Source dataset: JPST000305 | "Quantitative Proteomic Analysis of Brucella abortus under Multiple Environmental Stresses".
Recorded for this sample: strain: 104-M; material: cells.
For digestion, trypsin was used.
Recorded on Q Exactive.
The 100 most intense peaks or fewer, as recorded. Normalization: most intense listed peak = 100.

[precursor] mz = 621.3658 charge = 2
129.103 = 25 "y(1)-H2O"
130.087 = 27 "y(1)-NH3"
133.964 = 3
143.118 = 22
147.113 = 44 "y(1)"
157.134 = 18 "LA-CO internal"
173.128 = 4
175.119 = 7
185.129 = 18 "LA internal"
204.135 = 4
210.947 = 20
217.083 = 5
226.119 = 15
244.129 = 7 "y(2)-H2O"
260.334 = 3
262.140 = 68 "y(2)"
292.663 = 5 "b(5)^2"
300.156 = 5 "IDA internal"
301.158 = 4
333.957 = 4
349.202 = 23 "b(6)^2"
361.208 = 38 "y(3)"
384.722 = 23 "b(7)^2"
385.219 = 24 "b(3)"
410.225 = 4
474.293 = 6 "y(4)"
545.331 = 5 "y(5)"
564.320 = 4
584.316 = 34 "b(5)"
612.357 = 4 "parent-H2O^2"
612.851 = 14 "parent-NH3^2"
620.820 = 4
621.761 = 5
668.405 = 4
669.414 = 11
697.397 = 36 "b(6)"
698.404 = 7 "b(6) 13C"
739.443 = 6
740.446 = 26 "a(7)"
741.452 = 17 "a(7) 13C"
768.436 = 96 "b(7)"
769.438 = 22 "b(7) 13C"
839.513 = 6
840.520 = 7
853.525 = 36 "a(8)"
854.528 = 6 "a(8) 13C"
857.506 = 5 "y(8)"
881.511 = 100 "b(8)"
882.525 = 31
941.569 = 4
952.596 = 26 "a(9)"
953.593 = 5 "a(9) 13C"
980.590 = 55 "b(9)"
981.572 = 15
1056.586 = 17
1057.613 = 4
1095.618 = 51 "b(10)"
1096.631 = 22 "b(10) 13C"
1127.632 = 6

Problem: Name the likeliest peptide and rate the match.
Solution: {"RIDAQLAIVDK": "secure"}

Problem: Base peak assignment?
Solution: mz=881.511; ion=b(8); description=the first 8 residues (RIDAQLAI), charge 1+